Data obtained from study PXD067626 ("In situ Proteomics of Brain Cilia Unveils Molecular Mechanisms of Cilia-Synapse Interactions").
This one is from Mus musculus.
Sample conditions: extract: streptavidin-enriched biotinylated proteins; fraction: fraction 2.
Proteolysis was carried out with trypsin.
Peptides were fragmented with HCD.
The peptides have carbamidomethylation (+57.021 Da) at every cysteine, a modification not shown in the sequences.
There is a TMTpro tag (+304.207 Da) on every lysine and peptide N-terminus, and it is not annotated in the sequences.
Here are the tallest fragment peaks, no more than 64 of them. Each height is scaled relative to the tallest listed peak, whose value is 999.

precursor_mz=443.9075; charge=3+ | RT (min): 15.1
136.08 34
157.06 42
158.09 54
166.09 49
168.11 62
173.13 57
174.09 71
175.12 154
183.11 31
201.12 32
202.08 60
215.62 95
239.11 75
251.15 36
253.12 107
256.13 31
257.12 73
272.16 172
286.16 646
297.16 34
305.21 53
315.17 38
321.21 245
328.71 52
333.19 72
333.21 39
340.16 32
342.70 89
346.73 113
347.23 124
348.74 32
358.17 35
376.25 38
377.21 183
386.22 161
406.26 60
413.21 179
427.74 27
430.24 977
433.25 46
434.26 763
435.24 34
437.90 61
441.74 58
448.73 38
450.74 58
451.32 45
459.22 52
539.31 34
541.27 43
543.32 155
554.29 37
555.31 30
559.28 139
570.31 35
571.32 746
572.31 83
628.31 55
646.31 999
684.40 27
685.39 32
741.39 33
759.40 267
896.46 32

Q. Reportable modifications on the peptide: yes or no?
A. None to report.

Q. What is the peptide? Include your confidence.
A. EHLSEPGTR - 0.99

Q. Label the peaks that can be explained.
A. 646.31 (y6), 430.24 (y4), 434.26 (b1), 571.32 (b2), 286.16 (b2 2+), 759.40 (y7), 377.21 (b4-H2O 2+), 413.21 (y4-NH3), 386.22 (b4 2+), 543.32 (a2), 175.12 (y1), 559.28 (y5), 215.62 (y4 2+), 342.70 (b3 2+), 333.19 (y3), 437.90 (prec-H2O 3+), 406.26 (a1), 441.74 (b5-H2O 2+), 450.74 (b5 2+), 173.13 (internal-LS-CO), 628.31 (y6-H2O), 158.09 (y1-NH3), 305.21 (whole tag), 541.27 (y5-H2O), 448.73 (y8 2+), 251.15 (internal-HL), 741.39 (y7-H2O), 201.12 (internal-LS), 896.46 (y8), 183.11 (internal-LS-H2O), 256.13 (internal-PGT), 684.40 (b3)

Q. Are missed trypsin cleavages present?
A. No, none.

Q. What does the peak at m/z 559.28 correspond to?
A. For m/z 559.28, the assignment is y5: the last 5 residues (EPGTR), charge 1+.